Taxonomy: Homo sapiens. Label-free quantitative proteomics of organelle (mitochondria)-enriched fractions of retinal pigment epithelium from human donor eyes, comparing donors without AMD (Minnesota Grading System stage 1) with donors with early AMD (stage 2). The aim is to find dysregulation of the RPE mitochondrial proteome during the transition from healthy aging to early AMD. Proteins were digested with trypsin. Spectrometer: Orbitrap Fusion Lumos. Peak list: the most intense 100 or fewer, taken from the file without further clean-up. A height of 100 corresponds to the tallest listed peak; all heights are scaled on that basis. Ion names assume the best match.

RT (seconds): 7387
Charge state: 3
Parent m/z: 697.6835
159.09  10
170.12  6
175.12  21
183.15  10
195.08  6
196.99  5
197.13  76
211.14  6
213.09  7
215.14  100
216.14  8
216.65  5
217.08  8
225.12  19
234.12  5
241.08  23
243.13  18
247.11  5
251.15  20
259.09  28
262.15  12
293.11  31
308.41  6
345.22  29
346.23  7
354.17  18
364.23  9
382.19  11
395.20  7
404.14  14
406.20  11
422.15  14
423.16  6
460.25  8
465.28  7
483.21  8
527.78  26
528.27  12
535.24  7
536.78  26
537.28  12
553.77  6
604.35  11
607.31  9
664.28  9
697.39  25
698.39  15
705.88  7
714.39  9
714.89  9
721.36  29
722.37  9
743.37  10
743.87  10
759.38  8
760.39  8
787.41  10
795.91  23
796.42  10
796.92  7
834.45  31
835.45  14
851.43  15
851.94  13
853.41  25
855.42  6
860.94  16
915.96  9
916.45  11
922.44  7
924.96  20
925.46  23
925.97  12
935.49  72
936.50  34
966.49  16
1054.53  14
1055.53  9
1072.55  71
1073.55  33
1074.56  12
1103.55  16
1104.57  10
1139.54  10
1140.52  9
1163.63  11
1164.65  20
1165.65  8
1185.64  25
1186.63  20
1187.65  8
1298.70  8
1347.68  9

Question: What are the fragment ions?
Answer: 175.12 y(1)+, 345.22 y(3)+, 460.25 y(4)+, 607.31 y(5)+, 721.36 y(6)+, 834.45 y(7)+, 935.49 y(8)+, 1072.55 y(9)+, 536.78 y(9)++, 1185.64 y(10)+, 1298.70 y(11)+, 714.39 y(12)++, 795.91 y(13)++, 924.96 y(15)++, 243.13 b(2)+, 664.28 b(5)+, 1054.53 y(9)-H2O+, 527.78 y(9)-H2O++, 787.41 y(13)-NH3++, 851.43 y(14)-H2O++, 915.96 y(15)-H2O++, 225.12 b(2)-H2O+, 354.17 b(3)-H2O+, 483.21 b(4)-H2O+, 215.14 a(2)+, 241.08 EE-H2O internal, 251.15 LH internal, 259.09 EE internal, 293.11 EY internal, 364.23 LLH internal, 404.14 EEY-H2O internal, 406.20 YEL internal, 422.15 EEY internal, 465.28 LLHT internal, 535.24 IEEY internal, 216.14 a(2)+ M+1, 346.23 y(3)+ M+1, 423.16 EEY internal M+1, 528.27 y(9)-H2O++ M+1, 537.28 y(9)++ M+1, 714.89 y(12)++ M+1, 722.37 y(6)+ M+1, 796.42 y(13)++ M+1, 796.92 y(13)++ M+2, 835.45 y(7)+ M+1, 851.94 y(14)-H2O++ M+1, 916.45 y(15)-H2O++ M+1, 925.46 y(15)++ M+1, 936.50 y(8)+ M+1, 1055.53 y(9)-H2O+ M+1, 1073.55 y(9)+ M+1, 1074.56 y(9)+ M+2, 1186.63 y(10)+ M+1

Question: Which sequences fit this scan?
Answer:
1) EIEEYELLHTLNFDAVR: confident, 99%
Probably mixed in: ESYILHMIHLSEELGYR (3+), giving 217.08 b(2)+, 395.20 y(3)+, 743.37 b(6)+, 853.41 y(7)+, 966.49 y(8)+, 1103.55 y(9)+, 1347.68 y(11)+